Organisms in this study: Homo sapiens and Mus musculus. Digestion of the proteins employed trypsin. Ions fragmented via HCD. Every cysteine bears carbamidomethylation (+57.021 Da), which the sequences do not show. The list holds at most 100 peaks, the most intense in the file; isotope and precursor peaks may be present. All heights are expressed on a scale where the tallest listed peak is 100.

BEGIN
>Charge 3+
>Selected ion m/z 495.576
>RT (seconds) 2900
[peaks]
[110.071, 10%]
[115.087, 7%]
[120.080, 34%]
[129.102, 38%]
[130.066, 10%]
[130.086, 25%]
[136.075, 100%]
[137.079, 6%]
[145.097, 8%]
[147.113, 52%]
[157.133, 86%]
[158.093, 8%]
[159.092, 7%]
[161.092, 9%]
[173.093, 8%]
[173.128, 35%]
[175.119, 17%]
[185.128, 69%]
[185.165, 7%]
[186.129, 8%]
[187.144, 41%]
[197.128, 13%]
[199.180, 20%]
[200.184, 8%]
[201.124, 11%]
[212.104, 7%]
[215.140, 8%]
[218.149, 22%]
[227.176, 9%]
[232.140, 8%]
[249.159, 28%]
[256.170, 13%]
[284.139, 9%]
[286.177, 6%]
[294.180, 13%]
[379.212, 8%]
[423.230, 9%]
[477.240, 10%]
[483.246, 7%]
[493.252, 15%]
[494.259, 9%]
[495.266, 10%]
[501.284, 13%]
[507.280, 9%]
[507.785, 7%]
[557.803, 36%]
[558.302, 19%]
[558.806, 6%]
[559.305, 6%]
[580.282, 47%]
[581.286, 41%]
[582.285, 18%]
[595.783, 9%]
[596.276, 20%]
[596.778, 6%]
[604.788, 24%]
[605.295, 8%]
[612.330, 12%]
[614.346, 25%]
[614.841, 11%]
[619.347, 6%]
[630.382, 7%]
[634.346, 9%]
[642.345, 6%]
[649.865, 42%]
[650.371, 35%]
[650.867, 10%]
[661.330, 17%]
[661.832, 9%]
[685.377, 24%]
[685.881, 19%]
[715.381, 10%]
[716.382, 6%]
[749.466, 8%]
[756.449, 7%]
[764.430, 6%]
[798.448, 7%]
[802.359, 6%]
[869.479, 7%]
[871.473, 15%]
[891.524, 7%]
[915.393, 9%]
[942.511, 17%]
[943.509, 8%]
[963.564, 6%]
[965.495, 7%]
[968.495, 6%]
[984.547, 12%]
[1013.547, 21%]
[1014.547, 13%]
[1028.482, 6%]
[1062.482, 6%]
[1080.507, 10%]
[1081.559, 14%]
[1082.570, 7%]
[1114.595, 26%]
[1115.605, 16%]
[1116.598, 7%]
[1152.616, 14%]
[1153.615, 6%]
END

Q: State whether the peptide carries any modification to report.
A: None.

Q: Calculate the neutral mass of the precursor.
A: 1483.706 Da, the result of (m/z minus 1.00728) times 3.

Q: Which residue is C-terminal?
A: It is lysine (K).

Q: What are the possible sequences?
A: {"YLQDWAREEFK": "near certain"}

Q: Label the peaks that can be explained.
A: 147.11 (y1 +K), 294.18 (y2 +F), 423.23 (y3 +E), 965.50 (y7), 483.25 (y7++), 1080.51 (y8 +D), 604.79 (y9++ +Q), 661.33 (y10++ +L), 1062.48 (b8), 596.28 (b9++ +E), 129.10 (y1-H2O), 130.09 (y1-NH3), 595.78 (y9-H2O++), 249.16 (a2), 120.08 (F immonium), 136.08 (Y immonium), 159.09 (W immonium), 137.08 (Y immonium iso1), 596.78 (b9++ iso1), 605.30 (y9++ iso1), 661.83 (y10++ iso1)
Looks chimeric with: LAALTAADRVPWAK (3+, m/z 494.95): 185.13 (b2), 218.15 (y2), 501.28 (y4), 756.45 (y6), 871.47 (y7), 942.51 (y8), 1013.55 (y9), 1114.60 (y10)